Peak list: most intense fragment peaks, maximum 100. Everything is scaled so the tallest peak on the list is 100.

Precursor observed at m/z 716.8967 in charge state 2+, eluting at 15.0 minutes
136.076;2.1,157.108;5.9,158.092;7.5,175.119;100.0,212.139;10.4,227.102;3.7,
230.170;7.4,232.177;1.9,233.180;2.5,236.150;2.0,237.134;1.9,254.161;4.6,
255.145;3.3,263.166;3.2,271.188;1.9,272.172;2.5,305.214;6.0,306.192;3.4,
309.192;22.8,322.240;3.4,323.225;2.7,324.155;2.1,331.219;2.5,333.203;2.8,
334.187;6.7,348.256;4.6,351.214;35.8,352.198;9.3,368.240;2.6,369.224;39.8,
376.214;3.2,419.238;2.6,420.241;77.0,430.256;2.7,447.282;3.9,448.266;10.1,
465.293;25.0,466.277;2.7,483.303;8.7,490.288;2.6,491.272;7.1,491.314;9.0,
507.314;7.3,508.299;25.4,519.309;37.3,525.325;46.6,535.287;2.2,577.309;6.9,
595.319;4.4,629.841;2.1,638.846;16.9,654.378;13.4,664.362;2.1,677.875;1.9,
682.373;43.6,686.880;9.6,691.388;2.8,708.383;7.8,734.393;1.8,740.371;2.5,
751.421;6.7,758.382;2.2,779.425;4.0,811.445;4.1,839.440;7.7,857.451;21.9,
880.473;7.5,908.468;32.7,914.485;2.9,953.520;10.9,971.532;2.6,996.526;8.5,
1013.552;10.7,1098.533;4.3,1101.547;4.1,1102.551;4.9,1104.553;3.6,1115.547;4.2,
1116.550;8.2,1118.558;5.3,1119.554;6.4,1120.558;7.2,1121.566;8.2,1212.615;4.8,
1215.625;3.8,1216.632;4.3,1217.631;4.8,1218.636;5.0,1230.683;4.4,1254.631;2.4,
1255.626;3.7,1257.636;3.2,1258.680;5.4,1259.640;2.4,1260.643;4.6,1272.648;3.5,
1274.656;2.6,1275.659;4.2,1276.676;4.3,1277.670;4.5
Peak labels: 175.119 -> y1+; 331.219 -> y2+; 525.325 -> y4+; 263.166 -> y4++; 751.421 -> y6+; 376.214 -> y6++; 914.485 -> y7+; 1013.552 -> y8+; 420.241 -> b1+; 519.309 -> b2+; 682.373 -> b3+; 779.425 -> b4+; 908.468 -> b5+; 1258.680 -> b8+; 629.841 -> b8++; 157.108 -> y1-H2O+; 158.092 -> y1-NH3+; 507.314 -> y4-H2O+; 508.299 -> y4-NH3+; 734.393 -> y6-NH3+; 996.526 -> y8-NH3+; 664.362 -> b3-H2O+; 491.314 -> a2+; 880.473 -> a5+; 1230.683 -> a8+; 708.383 -> p-NH3++; 227.102 -> internal PE; 254.161 -> internal PR; 324.155 -> internal PEP; 351.214 -> internal PPR; 577.309 -> internal PEPPR; 136.076 -> immonium Y; 305.214 -> whole tag
Potential peptides:
  [TMTpro]-DVYPEPPRR 0.99
Formula: C58[13C]7H102N16[15N]2O18; Precursor mass error: -0.5 ppm; Share of listed intensity explained: 56%; Bond coverage: 7 of 8; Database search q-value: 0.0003; Protein match: NADH dehydrogenase [ubiquinone] 1 beta subcomplex subunit 10 (Ndufb10, A6HCX0); Stretches of unproven order: none

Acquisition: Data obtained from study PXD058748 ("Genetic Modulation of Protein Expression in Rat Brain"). The sample under study is from Rattus norvegicus. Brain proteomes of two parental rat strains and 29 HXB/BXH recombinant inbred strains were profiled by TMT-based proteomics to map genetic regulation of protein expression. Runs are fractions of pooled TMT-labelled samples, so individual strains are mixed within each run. Experimental condition: material: whole brain. Digestion of the proteins employed trypsin. Fragmentation: HCD; instrument: Orbitrap Fusion.